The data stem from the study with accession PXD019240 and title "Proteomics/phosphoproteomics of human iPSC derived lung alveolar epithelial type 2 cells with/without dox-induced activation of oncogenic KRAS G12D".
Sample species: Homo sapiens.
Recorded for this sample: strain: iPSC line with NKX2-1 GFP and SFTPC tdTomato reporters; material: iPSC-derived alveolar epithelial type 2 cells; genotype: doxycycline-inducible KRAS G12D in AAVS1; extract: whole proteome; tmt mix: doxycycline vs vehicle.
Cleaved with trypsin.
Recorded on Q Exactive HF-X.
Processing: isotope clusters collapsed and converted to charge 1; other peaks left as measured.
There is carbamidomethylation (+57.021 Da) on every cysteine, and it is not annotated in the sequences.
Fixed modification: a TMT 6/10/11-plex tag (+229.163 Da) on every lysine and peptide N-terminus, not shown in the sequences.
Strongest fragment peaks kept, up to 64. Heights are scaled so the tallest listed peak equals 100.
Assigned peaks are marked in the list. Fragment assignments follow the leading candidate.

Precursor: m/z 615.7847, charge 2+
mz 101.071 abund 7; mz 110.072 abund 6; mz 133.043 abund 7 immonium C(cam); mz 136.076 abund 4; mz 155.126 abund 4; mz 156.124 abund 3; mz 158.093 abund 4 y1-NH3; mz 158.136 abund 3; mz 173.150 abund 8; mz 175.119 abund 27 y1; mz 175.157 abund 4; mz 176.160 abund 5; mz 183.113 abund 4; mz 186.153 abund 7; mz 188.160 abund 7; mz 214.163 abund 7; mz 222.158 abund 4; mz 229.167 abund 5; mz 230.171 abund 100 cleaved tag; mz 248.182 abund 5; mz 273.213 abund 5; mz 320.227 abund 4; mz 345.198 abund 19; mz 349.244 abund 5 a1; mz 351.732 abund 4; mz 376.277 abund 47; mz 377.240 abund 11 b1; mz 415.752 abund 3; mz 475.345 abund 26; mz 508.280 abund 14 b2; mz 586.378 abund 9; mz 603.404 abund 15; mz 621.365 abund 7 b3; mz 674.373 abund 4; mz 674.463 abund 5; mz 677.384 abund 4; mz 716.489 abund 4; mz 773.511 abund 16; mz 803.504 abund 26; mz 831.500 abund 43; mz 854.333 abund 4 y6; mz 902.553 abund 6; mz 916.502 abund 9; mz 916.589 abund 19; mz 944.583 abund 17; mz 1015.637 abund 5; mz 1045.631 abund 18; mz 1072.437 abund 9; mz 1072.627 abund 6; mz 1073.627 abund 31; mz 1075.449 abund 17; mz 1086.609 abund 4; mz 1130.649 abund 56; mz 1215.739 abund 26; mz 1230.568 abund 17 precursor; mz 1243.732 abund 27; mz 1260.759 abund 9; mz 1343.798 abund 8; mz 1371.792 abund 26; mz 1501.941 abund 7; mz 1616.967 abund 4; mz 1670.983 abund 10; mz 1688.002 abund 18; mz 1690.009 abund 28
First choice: FMICCDR
Est. probability: 90%
PTMs: only the fixed ones
Elemental formula: C48[13C]4H84N13[15N]O14S3
Theoretical neutral mass: 1229.5558 Da
Error: -0.8 ppm
Matched intensity: 22%
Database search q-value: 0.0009
Species: Homo sapiens
Order taken from the database: C4-D6